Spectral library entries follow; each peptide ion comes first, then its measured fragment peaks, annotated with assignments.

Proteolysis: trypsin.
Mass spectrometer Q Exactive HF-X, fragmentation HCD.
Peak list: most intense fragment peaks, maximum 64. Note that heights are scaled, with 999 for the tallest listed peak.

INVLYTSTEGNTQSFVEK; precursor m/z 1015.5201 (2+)
120.083 -- 87 <imm F>, 129.104 -- 47 <y1-H2O>, 136.077 -- 54 <imm Y>, 147.115 -- 66 <y1>, 211.110 -- 41 <b2-NH3>
213.162 -- 40 <int(VL)>, 214.121 -- 75 <int(NV)>, 228.137 -- 673 <b2>, 258.148 -- 67 <y2-H2O>, 276.159 -- 90 <y2>
277.157 -- 38 <int(LY)>, 282.184 -- 34, 299.210 -- 41 <a3>, 300.943 -- 101, 303.216 -- 33
309.185 -- 233, 310.184 -- 44 <b3-NH3>, 327.207 -- 999 <b3>, 350.137 -- 34, 375.228 -- 106 <y3>
376.227 -- 33 <int(VLY)>, 391.201 -- 52, 395.267 -- 45, 412.295 -- 68 <a4>, 417.031 -- 35
440.291 -- 148 <b4>, 490.272 -- 144 <int(NVLY)>, 504.285 -- 34 <y4-H2O>, 522.300 -- 77 <y4>, 558.328 -- 48
603.359 -- 70 <b5>, 609.331 -- 142 <y5>, 610.345 -- 36, 646.379 -- 87, 646.874 -- 133
686.391 -- 39 <b6-H2O>, 704.397 -- 50, 737.398 -- 55 <y6>, 748.369 -- 34, 838.443 -- 77 <y7>
878.055 -- 36, 920.493 -- 93, 922.480 -- 48, 952.476 -- 51 <y8>, 993.518 -- 34
1006.497 -- 44, 1009.504 -- 280 <y9>, 1033.568 -- 56, 1064.556 -- 33, 1092.494 -- 34
1138.544 -- 134 <y10>, 1151.655 -- 112, 1239.602 -- 138 <y11>, 1326.634 -- 219 <y12>, 1410.647 -- 41 <y13-NH3>
1427.681 -- 352 <y13>, 1495.780 -- 72, 1496.756 -- 39, 1550.805 -- 102, 1551.764 -- 47
1573.703 -- 42, 1590.748 -- 249 <y14>, 1703.821 -- 73 <y15>, 1704.789 -- 45
Estimated probability: 0.99

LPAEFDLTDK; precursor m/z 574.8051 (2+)
104.055 -- 134, 110.073 -- 41, 120.082 -- 167 <imm F>, 129.104 -- 171 <y1-H2O>, 130.088 -- 65 <y1-NH3>
136.077 -- 97, 141.104 -- 162, 143.120 -- 63, 147.115 -- 125 <y1>, 169.100 -- 203
171.115 -- 39, 172.118 -- 140, 175.121 -- 33, 183.152 -- 171 <a2>, 185.167 -- 154
187.147 -- 43, 201.125 -- 43, 204.137 -- 55, 211.147 -- 135 <b2>, 213.163 -- 87
215.142 -- 33, 217.087 -- 46, 217.140 -- 759, 219.135 -- 72, 245.135 -- 464
247.132 -- 43, 249.163 -- 57, 262.142 -- 66 <y2>, 275.175 -- 43, 277.158 -- 36
282.186 -- 49 <b3>, 298.144 -- 103 <int(PAE)>, 300.943 -- 93, 309.185 -- 207, 332.199 -- 108
344.204 -- 158, 356.221 -- 33, 363.192 -- 80 <y3>, 411.229 -- 33 <b4>, 433.223 -- 35
445.282 -- 46, 476.277 -- 105 <y4>, 490.247 -- 35, 509.255 -- 61 <y9-H2O²⁺>, 518.260 -- 999 <y9²⁺>
560.239 -- 72 <int(PAEFD)>, 591.307 -- 71 <y5>, 603.355 -- 79, 673.321 -- 48 <b6>, 690.386 -- 224
691.389 -- 243, 738.374 -- 172 <y6>, 756.368 -- 43, 803.472 -- 142, 804.474 -- 243
838.562 -- 43, 849.413 -- 36 <y7-H2O>, 867.418 -- 252 <y7>, 902.544 -- 122, 903.545 -- 318
938.459 -- 473 <y8>, 942.478 -- 33, 1016.622 -- 35, 1035.511 -- 184 <y9>
Estimated probability: 0.99

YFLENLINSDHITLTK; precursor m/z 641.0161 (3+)
120.083 -- 931 <imm F>, 129.104 -- 102 <y1-H2O>, 130.088 -- 85 <y1-NH3>, 136.078 -- 999 <imm Y>, 142.125 -- 76
147.115 -- 152 <y1>, 187.147 -- 173, 199.183 -- 165, 200.142 -- 154, 215.142 -- 242
217.137 -- 240, 219.153 -- 80, 227.178 -- 126, 228.138 -- 114, 233.168 -- 924
243.136 -- 150, 244.096 -- 105, 245.132 -- 333, 248.166 -- 110 <y2>, 261.162 -- 899
283.148 -- 968 <a2>, 300.947 -- 106, 311.143 -- 423 <b2>, 344.202 -- 185, 356.223 -- 108
357.182 -- 347 <int(LEN)>, 442.270 -- 88, 454.271 -- 73, 462.299 -- 127 <y4>, 470.267 -- 124 <int(LENL)>
471.299 -- 779, 486.278 -- 76, 569.000 -- 173, 571.324 -- 98 <y10²⁺>, 599.360 -- 74
624.361 -- 129, 624.858 -- 139, 657.401 -- 82, 658.406 -- 103, 680.899 -- 118
681.403 -- 165, 684.885 -- 99 <y12²⁺>, 700.406 -- 111, 712.443 -- 78 <y6>, 730.436 -- 136
730.937 -- 216, 749.406 -- 131 <y13²⁺>, 760.420 -- 78, 804.474 -- 176, 805.476 -- 178
805.951 -- 168 <y14²⁺>, 813.496 -- 79, 853.001 -- 123, 914.512 -- 109 <y8>, 919.496 -- 132
920.504 -- 320, 971.559 -- 98, 980.486 -- 106, 1018.571 -- 89, 1019.570 -- 374
1028.550 -- 389 <y9>, 1055.619 -- 157, 1141.636 -- 236 <y10>, 1248.723 -- 76
Estimated probability: 0.99

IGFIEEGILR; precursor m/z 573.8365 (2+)
110.073 -- 98, 120.082 -- 999 <imm F>, 129.104 -- 170, 130.089 -- 32, 136.077 -- 45
141.104 -- 36, 143.120 -- 83 <a2>, 147.115 -- 45, 157.135 -- 157, 167.120 -- 375
171.115 -- 160 <b2>, 175.121 -- 158 <y1>, 177.105 -- 32 <int(GF-CO)>, 185.131 -- 140, 201.126 -- 45
205.100 -- 35 <int(GF)>, 215.141 -- 54 <int(IE-CO)>, 228.137 -- 28, 229.121 -- 38, 232.143 -- 34
233.168 -- 263 <int(FI-CO)>, 243.137 -- 117 <int(IE)>, 260.200 -- 25, 261.164 -- 69 <int(FI)>, 266.189 -- 145
268.168 -- 30, 273.163 -- 97, 283.216 -- 112, 288.207 -- 53 <y2>, 294.185 -- 96 <y5²⁺>
300.925 -- 31, 311.212 -- 50, 318.185 -- 353 <b3>, 347.173 -- 33, 356.176 -- 33
376.190 -- 32, 384.195 -- 28, 403.276 -- 78, 429.217 -- 40, 447.225 -- 44
458.318 -- 200 <y4>, 528.163 -- 26, 534.273 -- 37, 545.316 -- 39, 587.359 -- 311 <y5>
601.284 -- 27, 602.287 -- 28, 635.386 -- 33, 698.392 -- 62 <y6-H2O>, 716.403 -- 877 <y6>
728.435 -- 31, 732.327 -- 39, 733.331 -- 69, 754.462 -- 27, 829.488 -- 437 <y7>
847.355 -- 44, 848.357 -- 89, 862.523 -- 34, 960.452 -- 32, 961.440 -- 106
962.457 -- 40, 976.559 -- 144 <y8>, 1032.480 -- 58, 1033.581 -- 508 <y9>
Estimated probability: 0.99

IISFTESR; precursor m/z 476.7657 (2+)
102.057 -- 43 <imm E>, 120.082 -- 165 <imm F>, 129.104 -- 51, 130.088 -- 30, 136.078 -- 131
147.114 -- 64, 158.095 -- 30 <y1-NH3>, 173.131 -- 503, 175.121 -- 210 <y1>, 177.105 -- 35
181.100 -- 25, 185.167 -- 447, 187.147 -- 53, 197.131 -- 45, 199.183 -- 640 <a2>
201.090 -- 33, 201.126 -- 99, 213.162 -- 114, 215.142 -- 33, 218.153 -- 44
227.178 -- 149 <b2>, 239.153 -- 151, 256.180 -- 81, 260.200 -- 47, 262.155 -- 95 <y2>
271.180 -- 36, 276.136 -- 50, 288.206 -- 50, 292.133 -- 56, 314.212 -- 26 <b3>
331.238 -- 34, 369.265 -- 37, 377.159 -- 25, 401.293 -- 35, 421.178 -- 69
460.280 -- 48, 480.269 -- 48, 488.325 -- 177, 492.249 -- 79 <y4>, 534.261 -- 29
549.805 -- 29, 558.320 -- 83, 558.814 -- 43, 571.317 -- 25, 588.345 -- 50
598.851 -- 90, 607.854 -- 791, 617.369 -- 69, 635.344 -- 57, 636.349 -- 72
639.316 -- 96 <y5>, 655.393 -- 82, 664.397 -- 559, 708.344 -- 41 <y6-H2O>, 709.446 -- 29
726.350 -- 999 <y6>, 737.403 -- 46, 751.408 -- 219, 810.492 -- 27, 838.447 -- 36
839.438 -- 128 <y7>, 927.498 -- 28, 941.514 -- 33, 959.529 -- 162
Estimated probability: 0.99